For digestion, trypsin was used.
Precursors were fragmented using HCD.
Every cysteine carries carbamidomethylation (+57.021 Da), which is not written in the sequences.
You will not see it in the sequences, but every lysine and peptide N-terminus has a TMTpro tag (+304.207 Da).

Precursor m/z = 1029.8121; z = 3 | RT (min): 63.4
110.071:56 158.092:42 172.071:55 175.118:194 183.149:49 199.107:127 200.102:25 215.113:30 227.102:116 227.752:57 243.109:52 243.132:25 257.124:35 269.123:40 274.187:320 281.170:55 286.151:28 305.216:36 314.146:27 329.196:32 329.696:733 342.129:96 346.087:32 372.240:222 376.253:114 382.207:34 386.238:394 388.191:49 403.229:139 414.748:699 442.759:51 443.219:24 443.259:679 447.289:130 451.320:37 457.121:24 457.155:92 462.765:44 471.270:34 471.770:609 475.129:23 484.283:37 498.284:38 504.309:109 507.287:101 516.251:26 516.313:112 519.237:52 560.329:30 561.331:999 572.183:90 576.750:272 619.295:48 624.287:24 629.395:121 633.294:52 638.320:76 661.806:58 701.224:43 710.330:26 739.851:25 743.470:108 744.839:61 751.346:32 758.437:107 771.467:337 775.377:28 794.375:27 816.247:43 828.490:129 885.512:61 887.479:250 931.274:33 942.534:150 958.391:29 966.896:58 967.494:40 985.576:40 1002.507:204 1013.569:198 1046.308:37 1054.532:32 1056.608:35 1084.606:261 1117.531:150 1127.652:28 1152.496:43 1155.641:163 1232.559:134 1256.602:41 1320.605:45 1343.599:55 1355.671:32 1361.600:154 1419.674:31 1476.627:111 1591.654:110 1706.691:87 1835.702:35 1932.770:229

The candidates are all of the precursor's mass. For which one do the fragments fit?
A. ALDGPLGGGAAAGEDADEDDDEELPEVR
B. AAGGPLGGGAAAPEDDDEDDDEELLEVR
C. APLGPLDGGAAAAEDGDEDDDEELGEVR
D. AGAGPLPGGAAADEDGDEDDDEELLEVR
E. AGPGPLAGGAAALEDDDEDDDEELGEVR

Answer: B
Count the b and y ions that match: 6 for A, 28 for B, 4 for C, 16 for D and 4 for E.

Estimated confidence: near certain
Annotated peaks: {"y1 +R": 175.118, "y2 +V": 274.187, "y3 +E": 403.229, "y4 +L": 516.313, "y5 +L": 629.395, "y6 +E": 758.437, "y7 +E": 887.479, "y8 +D": 1002.507, "y9 +D": 1117.531, "y10 +D": 1232.559, "y11 +E": 1361.600, "y12 +D": 1476.627, "y13 +D": 1591.654, "y14 +D": 1706.691, "y15 +E": 1835.702, "y16 +P": 1932.770, "y16++": 966.896, "b1 +A": 376.253, "b2 +A": 447.289, "b3 +G": 504.309, "b4 +G": 561.331, "b6 +PL": 771.467, "b7 +G": 828.490, "b8 +G": 885.512, "b9 +G": 942.534, "b10 +A": 1013.569, "b11 +A": 1084.606, "b12 +A": 1155.641, "y1-NH3": 158.092, "y11-H2O": 1343.599, "y16-NH3++": 958.391, "a6": 743.470, "a10": 985.576, "a11": 1056.608, "a12": 1127.652, "internal GGG": 172.071, "internal PE-CO": 199.107, "internal GAA": 200.102, "internal PE": 227.102, "internal GGGA": 243.109, "internal EL": 243.132, "internal GGAA": 257.124, "internal PED": 342.129, "internal DDD": 346.087, "internal PLGGG": 382.207, "internal PEDD": 457.155, "internal EDDD": 475.129, "internal PEDDD": 572.183, "internal PEDDDE": 701.224, "tag ion": 305.216}